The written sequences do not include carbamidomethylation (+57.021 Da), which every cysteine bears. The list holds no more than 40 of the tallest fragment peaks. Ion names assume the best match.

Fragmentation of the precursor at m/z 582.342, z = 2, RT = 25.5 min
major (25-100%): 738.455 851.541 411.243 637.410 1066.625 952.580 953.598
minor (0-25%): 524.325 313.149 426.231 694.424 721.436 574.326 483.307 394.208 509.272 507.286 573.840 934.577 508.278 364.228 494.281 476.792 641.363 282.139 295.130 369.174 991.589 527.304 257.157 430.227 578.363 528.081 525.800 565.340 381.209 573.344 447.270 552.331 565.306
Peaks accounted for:
411.243: y3
524.325: y4
637.410: y5
738.455: y6
851.541: y7
952.580: y8
476.792: y8²⁺
1066.625: y9
313.149: b3
426.231: b4
257.157: y2-NH3
721.436: y6-NH3
934.577: y8-H2O
509.272: b5-H2O
573.344: precursor-H2O²⁺
364.228: int(LIH)
430.227: int(NTLT)
Assignment: PNTLTLIHVR 99%
PTMs: none
Formula: C52H90N16O14
Calculated monoisotopic mass: 1162.6822 Da
Share of listed intensity explained: 68%
Cleavages seen: 7 of 9
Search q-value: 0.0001
Neutral mass: 1162.669 Da
Residues the ladder does not order: H8-R10

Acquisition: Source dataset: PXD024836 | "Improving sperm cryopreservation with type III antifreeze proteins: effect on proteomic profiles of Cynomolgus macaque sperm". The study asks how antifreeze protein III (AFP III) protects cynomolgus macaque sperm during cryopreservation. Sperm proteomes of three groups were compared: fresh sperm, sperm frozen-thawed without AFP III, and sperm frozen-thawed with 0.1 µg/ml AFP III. Sample conditions: organism: Macaca fascicularis; material: sperm. The enzyme used for digestion was trypsin. Data were collected on timsTOF Pro.